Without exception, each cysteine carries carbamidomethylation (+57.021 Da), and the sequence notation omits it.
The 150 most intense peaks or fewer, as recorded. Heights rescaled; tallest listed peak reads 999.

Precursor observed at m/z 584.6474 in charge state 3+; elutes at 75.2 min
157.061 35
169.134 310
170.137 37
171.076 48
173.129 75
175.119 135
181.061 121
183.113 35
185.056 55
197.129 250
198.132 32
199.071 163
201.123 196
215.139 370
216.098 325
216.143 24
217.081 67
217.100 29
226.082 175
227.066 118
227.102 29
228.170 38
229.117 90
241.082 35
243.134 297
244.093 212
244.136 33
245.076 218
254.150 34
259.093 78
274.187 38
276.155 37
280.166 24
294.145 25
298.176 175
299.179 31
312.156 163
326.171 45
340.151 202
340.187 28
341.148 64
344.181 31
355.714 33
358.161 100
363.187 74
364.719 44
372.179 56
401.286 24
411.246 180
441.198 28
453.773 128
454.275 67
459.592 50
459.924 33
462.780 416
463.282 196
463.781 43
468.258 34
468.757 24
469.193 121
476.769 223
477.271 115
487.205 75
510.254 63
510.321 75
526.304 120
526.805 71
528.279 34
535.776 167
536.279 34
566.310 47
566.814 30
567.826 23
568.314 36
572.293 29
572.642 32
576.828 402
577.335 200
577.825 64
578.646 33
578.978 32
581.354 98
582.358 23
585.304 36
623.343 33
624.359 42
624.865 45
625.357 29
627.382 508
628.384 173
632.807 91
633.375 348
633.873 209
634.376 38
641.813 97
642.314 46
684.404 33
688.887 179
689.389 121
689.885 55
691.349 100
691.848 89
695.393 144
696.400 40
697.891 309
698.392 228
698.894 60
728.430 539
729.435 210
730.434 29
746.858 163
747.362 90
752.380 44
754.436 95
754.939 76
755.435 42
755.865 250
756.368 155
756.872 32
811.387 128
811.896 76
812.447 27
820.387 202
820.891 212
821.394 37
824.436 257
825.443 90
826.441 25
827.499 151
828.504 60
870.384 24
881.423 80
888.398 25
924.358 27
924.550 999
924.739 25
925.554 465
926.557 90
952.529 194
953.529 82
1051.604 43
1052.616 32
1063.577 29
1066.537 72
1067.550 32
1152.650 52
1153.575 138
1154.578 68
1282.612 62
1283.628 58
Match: EDIEITVKENAVHVR
Confidence: 0.99
Molecular formula: C75H126N22O26; Calculated mass: 1750.9214 Da; Error: -0.6 ppm; Matched intensity: 34%; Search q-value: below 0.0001; Source protein: Small heat shock protein (Class I) (hspC, O67316); Organism: Aquifex aeolicus
Matched peaks:
- 175.12: y1
- 217.08: a2
- 227.07: b2-H2O
- 245.08: b2
- 274.19: y2
- 326.17: internal EIT-H2O
- 340.15: b3-H2O
- 344.18: internal EIT
- 358.16: b3
- 411.25: y3
- 468.26: y8-NH3++
- 468.76: y8-NH3++ isotope
- 469.19: b4-H2O
- 476.77: y8++
- 477.27: y8++ isotope
- 487.21: b4
- 510.32: y4
- 526.30: y9++
- 526.81: y9++ isotope
- 567.83: y10-H2O++
- 568.31: y10-NH3++
- 576.83: y10++
- 578.65: p-H2O+++
- 578.98: p-H2O+++ isotope
- 581.35: y5
- 582.36: y5 isotope
- 624.36: y11-H2O++
- 624.87: y11-H2O++ isotope
- 633.38: y11++
- 633.87: y11++ isotope
- 634.38: y11++ 2nd isotope
- 688.89: y12-H2O++
- 689.39: y12-H2O++ isotope
- 689.89: y12-H2O++ 2nd isotope
- 695.39: y6
- 696.40: y6 isotope
- 697.89: y12++
- 698.39: y12++ isotope
- 698.89: y12++ 2nd isotope
- 754.44: y13++
- 754.94: y13++ isotope
- 755.44: y13++ 2nd isotope
- 824.44: y7
- 825.44: y7 isotope
- 826.44: y7 2nd isotope
- 952.53: y8
- 953.53: y8 isotope
- 1051.60: y9
- 1052.62: y9 isotope
- 1152.65: y10
- 1153.58: b10-H2O
- 1154.58: b10-H2O isotope

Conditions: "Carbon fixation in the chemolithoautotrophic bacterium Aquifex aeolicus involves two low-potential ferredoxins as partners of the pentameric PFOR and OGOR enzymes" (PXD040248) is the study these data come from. Sample from Aquifex aeolicus. Experimental condition: strain: VF5; material: cells; medium: SME mineral medium with H2/CO2 and thiosulfate; time: late exponential phase; extract: soluble fraction. Digest: trypsin. Instrument: Q Exactive; fragmentation: HCD.